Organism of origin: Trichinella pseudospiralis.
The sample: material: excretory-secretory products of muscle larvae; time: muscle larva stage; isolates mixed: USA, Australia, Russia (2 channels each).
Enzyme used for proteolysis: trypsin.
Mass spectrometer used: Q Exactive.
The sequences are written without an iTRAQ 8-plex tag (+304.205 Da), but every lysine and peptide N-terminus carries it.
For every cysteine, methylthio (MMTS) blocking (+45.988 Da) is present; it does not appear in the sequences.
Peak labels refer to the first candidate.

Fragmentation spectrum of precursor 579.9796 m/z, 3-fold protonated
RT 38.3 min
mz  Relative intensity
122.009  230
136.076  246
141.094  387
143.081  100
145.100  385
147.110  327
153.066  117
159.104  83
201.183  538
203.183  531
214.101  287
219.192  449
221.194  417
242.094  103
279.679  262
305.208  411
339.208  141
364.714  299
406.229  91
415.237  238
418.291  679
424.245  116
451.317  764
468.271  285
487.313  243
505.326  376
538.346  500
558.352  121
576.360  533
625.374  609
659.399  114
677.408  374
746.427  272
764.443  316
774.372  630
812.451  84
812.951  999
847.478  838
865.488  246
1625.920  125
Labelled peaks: y1 +K at 451.317, y2 +S at 538.346, y3 +S at 625.374, y4 +C at 774.372, b1 +I at 418.291, b2 +S at 505.326, b3 +A at 576.360, b4 +T at 677.408, b5 +S at 764.443, b6 +T at 865.488, b2-H2O at 487.313, b3-H2O at 558.352, b4-H2O at 659.399, b5-H2O at 746.427, b6-H2O at 847.478, cleaved tag at 305.208
ID: ISATSTVCSSK [confident]
Modifications: only the fixed ones
Calculated mass: 1736.9262 Da
Mass error: -5.3 ppm
Measured neutral mass: 1736.917 Da
Residues the ladder does not order: none